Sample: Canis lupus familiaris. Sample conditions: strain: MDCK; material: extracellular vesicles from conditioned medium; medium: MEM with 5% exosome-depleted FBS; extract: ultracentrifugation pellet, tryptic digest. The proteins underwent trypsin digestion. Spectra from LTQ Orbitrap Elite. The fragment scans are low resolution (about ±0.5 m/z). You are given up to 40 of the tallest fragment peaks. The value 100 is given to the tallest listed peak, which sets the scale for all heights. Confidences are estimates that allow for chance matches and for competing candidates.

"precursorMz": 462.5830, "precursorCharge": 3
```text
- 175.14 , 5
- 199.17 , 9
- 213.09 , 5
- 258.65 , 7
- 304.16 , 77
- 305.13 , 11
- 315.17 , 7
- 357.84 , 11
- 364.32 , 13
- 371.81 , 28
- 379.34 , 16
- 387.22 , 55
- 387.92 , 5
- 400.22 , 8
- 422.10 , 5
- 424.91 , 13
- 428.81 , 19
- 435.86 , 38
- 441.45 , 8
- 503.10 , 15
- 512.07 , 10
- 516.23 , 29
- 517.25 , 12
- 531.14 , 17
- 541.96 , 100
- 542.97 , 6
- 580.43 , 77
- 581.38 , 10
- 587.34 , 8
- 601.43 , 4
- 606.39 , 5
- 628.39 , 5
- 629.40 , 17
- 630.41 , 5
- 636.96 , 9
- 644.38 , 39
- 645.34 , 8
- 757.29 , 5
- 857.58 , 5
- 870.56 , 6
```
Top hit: ILHQHLGAPDER
Certainty: confident, 99%
Formula: C60H96N20O18
Theoretical neutral mass: 1384.7211 Da
Bond coverage: 9 of 11
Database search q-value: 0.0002
Species: Canis lupus
Neutral mass: 1384.727 Da
Order taken from the database: Q4-H5, P9-D10
Identified fragments:
175.14  y1+
304.16  y2+
516.23  y4+
258.65  y4++
587.34  y5+
644.38  y6+
757.29  y7+
379.34  y7++
512.07  y9++
580.43  y10++
387.22  y10+++
636.96  y11++
424.91  y11+++
364.32  b3+
629.40  b5+
315.17  b5++
371.81  b6++
400.22  b7++
870.56  b8+
435.86  b8++
541.96  b10++
606.39  b11++
199.17  a2+
601.43  a5+
517.25  y4+ isotope
630.41  b5+ isotope
645.34  y6+ isotope